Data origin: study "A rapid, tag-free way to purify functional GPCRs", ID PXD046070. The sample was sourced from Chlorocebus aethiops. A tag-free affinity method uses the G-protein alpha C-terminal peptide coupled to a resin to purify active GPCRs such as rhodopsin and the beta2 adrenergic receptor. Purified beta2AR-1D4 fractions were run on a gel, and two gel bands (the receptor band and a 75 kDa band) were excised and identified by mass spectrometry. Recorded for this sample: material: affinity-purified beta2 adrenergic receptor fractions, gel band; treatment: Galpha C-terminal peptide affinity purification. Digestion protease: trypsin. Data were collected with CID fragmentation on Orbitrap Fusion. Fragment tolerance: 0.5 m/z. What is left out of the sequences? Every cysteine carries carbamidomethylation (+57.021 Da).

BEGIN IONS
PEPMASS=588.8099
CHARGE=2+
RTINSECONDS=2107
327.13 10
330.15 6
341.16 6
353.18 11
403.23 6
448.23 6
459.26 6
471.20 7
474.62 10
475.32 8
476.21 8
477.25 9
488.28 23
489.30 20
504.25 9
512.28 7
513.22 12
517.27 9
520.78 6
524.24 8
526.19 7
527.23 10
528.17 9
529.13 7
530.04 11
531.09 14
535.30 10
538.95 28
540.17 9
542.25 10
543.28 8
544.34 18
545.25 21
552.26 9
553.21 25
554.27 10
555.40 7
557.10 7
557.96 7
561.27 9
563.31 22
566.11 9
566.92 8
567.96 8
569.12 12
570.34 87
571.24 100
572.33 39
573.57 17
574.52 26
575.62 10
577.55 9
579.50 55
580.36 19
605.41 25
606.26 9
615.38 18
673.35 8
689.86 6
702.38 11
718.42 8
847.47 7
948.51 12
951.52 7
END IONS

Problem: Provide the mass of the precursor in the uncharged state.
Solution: Neutral mass: 1175.605 Da; formula: (m/z − 1.00728) × 2.

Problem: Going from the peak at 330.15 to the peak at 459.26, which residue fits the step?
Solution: Measured gap 129.11 versus residue mass 129.04: a match to glutamate (E).

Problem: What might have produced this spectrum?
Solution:
1) DLTEITTLDR | near certain

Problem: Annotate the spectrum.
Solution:
579.50: precursor-H2O++
605.41: y5
948.51: y8
606.26: y5 isotope
504.25: y4
718.42: y6
673.35: b6
847.47: y7
459.26: b4
403.23: y3
330.15: b3

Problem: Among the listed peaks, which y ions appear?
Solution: y3, y4, y5, y6, y7 and y8.